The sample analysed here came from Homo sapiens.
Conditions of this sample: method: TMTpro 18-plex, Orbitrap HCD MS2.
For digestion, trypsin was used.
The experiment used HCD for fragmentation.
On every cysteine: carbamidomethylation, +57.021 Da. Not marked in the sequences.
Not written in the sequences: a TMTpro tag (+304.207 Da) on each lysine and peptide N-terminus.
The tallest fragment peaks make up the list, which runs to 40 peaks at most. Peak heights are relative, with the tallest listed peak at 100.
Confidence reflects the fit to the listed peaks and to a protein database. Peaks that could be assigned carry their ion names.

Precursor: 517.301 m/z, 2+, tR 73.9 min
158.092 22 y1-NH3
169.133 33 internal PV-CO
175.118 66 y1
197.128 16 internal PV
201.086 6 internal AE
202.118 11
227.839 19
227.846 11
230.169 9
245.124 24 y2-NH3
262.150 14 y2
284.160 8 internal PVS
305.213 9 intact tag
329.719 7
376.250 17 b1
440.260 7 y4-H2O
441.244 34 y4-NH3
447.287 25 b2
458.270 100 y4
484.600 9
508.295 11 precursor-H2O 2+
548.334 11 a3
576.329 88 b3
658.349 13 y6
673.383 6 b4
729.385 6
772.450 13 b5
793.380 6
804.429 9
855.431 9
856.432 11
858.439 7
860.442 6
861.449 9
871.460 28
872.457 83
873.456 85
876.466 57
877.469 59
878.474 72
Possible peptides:
1. AAEPVSR - 99%
Modifications: only the fixed ones | Elemental formula: C38[13C]7H77N11[15N]2O14 | Calculated monoisotopic mass: 1032.5888 Da | Intensity explained: 51% | Source protein: Septin-9 (SEPTIN9, Q9UHD8) | Organism: Homo sapiens | Measured neutral mass: 1032.587 Da | Residues whose order the peaks leave open: none